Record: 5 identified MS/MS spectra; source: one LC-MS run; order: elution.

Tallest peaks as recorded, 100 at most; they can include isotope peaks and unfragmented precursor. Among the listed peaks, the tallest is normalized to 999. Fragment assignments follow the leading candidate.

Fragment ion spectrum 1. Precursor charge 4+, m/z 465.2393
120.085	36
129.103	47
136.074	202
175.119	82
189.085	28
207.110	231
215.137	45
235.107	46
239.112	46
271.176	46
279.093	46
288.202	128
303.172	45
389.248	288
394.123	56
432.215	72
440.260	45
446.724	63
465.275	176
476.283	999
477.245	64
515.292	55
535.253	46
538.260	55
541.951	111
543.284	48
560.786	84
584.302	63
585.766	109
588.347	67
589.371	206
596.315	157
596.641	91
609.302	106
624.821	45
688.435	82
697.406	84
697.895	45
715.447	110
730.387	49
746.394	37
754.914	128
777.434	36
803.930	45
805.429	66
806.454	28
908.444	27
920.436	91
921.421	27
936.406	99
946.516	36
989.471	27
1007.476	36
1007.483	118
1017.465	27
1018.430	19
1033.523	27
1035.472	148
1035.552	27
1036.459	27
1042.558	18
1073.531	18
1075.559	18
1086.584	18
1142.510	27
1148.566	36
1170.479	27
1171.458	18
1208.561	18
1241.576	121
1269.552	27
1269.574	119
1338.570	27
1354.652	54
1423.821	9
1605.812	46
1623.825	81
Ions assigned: 136.074 -> Imm-Y, 175.119 -> y(1), 207.110 -> a(2), 215.137 -> internal-TI, 235.107 -> b(2), 271.176 -> y(2)-NH3, 288.202 -> y(2), 389.248 -> y(3), 394.123 -> internal-YDD, 476.283 -> y(4), 541.951 -> y(13)(3+), 585.766 -> b(9)(2+), 589.371 -> y(5), 596.315 -> y(14)(3+), 688.435 -> y(6), 697.406 -> y(11)(2+), 746.394 -> y(12)-NH3(2+), 754.914 -> y(12)(2+), 946.516 -> y(8), 1241.576 -> a(10), 1269.574 -> b(10), 1605.812 -> y(13)-H2O, 1623.825 -> y(13)
Best candidate: AYDDYKREEVLSTIR
Reliability: confident, 99%
Runners-up: nothing close

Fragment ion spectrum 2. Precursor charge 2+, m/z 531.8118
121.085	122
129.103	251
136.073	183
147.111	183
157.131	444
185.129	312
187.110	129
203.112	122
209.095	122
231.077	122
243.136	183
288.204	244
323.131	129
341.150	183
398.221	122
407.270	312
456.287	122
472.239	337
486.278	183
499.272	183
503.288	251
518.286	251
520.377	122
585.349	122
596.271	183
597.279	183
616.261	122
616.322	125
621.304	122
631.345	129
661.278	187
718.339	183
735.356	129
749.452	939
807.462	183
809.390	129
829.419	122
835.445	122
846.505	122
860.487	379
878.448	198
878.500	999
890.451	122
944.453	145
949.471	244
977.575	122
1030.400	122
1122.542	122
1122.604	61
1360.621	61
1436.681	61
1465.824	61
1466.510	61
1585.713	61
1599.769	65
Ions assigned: 129.103 -> y(1)-H2O, 147.111 -> y(1), 157.131 -> a(2), 185.129 -> b(2), 407.270 -> y(3), 472.239 -> internal-LETQ, 749.452 -> y(6), 860.487 -> y(7)-H2O, 878.500 -> y(7)
Best candidate: ALETQLLFK
Reliability: probable, 95%
Runners-up: nothing close

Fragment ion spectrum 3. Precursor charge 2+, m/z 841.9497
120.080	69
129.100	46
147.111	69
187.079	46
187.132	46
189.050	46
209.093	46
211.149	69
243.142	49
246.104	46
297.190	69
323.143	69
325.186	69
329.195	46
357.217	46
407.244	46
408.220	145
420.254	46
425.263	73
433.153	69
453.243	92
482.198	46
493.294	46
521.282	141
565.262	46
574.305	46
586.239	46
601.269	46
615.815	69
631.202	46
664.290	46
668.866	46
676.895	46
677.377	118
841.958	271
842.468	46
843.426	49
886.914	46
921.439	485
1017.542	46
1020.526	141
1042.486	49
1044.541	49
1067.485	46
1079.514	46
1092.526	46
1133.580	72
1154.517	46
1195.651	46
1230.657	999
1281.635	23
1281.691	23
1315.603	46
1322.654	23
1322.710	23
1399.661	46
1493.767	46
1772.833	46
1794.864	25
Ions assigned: 120.080 -> Imm-F, 325.186 -> internal-GGPI, 453.243 -> b(5), 521.282 -> y(4), 615.815 -> y(11)(2+), 921.439 -> y(8), 1020.526 -> y(9), 1133.580 -> y(10), 1230.657 -> y(11)
Best candidate: QGGPIPIVPTSDFQAR
Reliability: probable, 90%
Runners-up: nothing close

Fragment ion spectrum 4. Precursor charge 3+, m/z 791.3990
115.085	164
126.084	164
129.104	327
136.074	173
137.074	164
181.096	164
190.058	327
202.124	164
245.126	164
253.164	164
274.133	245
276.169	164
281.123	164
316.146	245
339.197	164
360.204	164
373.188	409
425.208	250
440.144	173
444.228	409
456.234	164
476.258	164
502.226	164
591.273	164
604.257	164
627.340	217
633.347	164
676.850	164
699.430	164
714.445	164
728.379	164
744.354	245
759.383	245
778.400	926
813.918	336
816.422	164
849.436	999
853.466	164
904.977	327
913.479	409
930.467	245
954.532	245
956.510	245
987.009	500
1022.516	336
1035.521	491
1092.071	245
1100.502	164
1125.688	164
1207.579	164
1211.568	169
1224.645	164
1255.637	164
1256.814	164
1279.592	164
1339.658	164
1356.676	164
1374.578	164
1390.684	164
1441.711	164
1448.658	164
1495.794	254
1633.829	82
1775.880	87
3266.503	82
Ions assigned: 373.188 -> internal-PFQ, 728.379 -> y(20)(3+), 778.400 -> y(14)(2+), 813.918 -> y(15)(2+), 849.436 -> y(16)(2+), 913.479 -> y(17)(2+), 954.532 -> y(8), 987.009 -> y(18)(2+), 1035.521 -> y(19)(2+), 1092.071 -> y(20)(2+), 1255.637 -> y(11)-H2O, 1441.711 -> y(13)-NH3
Best candidate: (ac)-M(ox)LPFQAAPGQFGDEVRQPGLR
Reliability: probable, 90%
Runners-up: nothing close

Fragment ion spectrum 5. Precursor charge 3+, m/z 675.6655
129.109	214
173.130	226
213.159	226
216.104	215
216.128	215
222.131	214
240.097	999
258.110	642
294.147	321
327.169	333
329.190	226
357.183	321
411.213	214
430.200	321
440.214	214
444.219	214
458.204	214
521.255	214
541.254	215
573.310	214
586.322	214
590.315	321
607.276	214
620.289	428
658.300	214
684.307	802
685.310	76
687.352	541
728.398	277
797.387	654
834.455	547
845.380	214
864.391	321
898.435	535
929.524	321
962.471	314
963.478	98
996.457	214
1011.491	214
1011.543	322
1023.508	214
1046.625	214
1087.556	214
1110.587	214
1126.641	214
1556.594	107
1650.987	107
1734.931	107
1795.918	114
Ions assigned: 240.097 -> b(3)-H2O, 258.110 -> b(3), 294.147 -> y(2), 357.183 -> b(4), 440.214 -> b(5)-H2O, 684.307 -> y(5), 685.310 -> y(5)+i, 797.387 -> y(6), 898.435 -> y(7), 996.457 -> b(10)-H2O, 1110.587 -> y(9)
Best candidate: (ac)-ASGVTVDENVLTIFNEM(ox)K
Reliability: probable, 90%
Runners-up: nothing close

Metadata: Organism(s): Cyprinus carpio. Mucus solubilized in urea/thiourea/CHAPS lysis buffer, sonicated; 1D SDS-PAGE, silver staining, in-gel trypsin digestion; nano-LC on a 25 cm PepMap C18 column, TripleTOF 5600+ with IDA library runs and SWATH quantification. Digested with trypsin. MS/MS acquired on TripleTOF 5600.